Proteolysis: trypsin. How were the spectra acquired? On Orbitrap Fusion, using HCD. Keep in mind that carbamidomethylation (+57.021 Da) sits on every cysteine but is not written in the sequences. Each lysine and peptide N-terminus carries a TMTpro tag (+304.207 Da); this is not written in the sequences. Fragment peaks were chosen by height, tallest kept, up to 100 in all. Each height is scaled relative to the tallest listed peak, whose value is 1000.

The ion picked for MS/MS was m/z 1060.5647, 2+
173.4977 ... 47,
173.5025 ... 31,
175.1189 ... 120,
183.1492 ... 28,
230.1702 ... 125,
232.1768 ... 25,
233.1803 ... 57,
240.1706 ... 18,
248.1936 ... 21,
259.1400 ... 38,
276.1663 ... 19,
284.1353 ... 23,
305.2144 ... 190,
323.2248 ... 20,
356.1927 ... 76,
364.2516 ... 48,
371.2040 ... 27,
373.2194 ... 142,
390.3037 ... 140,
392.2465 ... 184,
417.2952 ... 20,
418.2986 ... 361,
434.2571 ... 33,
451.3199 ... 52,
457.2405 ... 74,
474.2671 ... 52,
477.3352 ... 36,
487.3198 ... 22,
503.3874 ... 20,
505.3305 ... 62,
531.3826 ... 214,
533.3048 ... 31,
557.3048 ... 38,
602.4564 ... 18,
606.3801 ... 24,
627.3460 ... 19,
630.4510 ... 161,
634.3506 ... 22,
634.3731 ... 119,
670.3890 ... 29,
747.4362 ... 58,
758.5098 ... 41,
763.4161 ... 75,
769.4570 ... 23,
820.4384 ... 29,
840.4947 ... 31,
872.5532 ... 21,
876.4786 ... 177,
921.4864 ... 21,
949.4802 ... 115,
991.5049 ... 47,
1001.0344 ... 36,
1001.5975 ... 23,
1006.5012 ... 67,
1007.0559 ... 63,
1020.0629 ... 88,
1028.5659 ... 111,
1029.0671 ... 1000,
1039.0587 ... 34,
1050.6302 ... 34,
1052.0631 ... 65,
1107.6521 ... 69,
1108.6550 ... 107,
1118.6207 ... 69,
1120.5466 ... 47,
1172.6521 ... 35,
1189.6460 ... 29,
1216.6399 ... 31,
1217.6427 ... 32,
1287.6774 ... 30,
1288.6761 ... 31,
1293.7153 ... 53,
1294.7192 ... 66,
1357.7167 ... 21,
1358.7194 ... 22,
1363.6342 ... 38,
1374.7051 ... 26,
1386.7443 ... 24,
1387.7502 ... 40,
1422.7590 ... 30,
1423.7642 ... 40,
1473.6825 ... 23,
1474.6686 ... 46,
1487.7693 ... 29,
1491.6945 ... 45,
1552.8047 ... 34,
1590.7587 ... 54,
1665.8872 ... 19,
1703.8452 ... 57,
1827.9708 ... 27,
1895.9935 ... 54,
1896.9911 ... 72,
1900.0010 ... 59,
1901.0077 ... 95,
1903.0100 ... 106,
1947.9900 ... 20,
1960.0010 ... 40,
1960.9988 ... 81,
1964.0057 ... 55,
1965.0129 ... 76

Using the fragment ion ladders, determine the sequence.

Precursor neutral mass is 2119.115 Da (m/z 1060.5647, charge state 2+).

y-ion ladder, read starting at the C-terminus, from H2O plus a proton (19.018):
y1 175.1189: +156.1011 = R
y2 276.1663: +101.0474 = T
y3 373.2194: +97.0531 = P
y4 474.2671: +101.0477 = T
y? 1357.7167: +883.4496 = a stretch that the mass alone does not identify
The whole peptide (MH+) lies 762.41 above the last y ion, matching a stretch that the mass alone does not identify

Starting from a proton (1.007), the b series reads from the N-terminus:
b1 392.2465: +391.2392 = S with the terminal +304.21
b2 505.3305: +113.0840 = L/I
b3 634.3731: +129.0426 = E
b4 763.4161: +129.0430 = E
b5 820.4384: +57.0223 = G
b6 949.4802: +129.0418 = E
b7 1006.5012: +57.0210 = G
b9 1216.6399: +210.1387 = a mass that would fit L/I + P
b10 1287.6774: +71.0375 = A
b11 1386.7443: +99.0669 = V

b 1386.7443 plus y 474.2671 differs from the neutral mass plus two protons by 260.12 = a mass that would fit L/I + M(+15.99), or P + Y

What the steps support is SLEEGEG[210.1387]AV[260.12]TPTR; they leave the rest open. Leu and Ile weigh the same, so both are written L.

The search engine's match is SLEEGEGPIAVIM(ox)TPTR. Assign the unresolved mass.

210.1387 Da is PI, whose residues add up to 210.137.
260.12 Da is IM(ox), whose residues add up to 260.119.
The peptide's calculated mass is 2119.116 Da.

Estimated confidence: confident, 99%
Annotated peaks:
175.12	y1
259.14	y2-NH3
276.17	y2
305.21	cleaved tag
356.19	y3-NH3
364.25	a1
373.22	y3
392.25	b1
457.24	y4-NH3
474.27	y4
477.34	a2
487.32	b2-H2O
505.33	b2
557.30	y5-CH4SO
606.38	a3
634.37	b3
670.39	y6-CH4SO
763.42	b4
769.46	y7-CH4SO
820.44	b5
840.49	y8-CH4SO
921.49	a6
949.48	b6
1006.50	b7
1028.57	prec-CH4SO(2+)
1050.63	y10-CH4SO
1107.65	y11-CH4SO
1216.64	b9
1217.64	b9 iso1
1287.68	b10
1288.68	b10 iso1
1293.72	y13-CH4SO
1294.72	y13-CH4SO iso1
1357.72	y13
1358.72	y13 iso1
1386.74	b11
1387.75	b11 iso1
1422.76	y14-CH4SO
1423.76	y14-CH4SO iso1
Probably mixed in: ILVQNEEDEITGTVTR (2+, m/z 1061.07): b2 531.38, y5 533.30, b3 630.45, y6 634.35, y7 747.44, b4 758.51, b5 872.55, y8 876.48, y9 991.50, b6 1001.60, y10 1120.55, y12 1363.63, b9 1374.71, y13 1491.69, y14 1590.76, y15 1703.85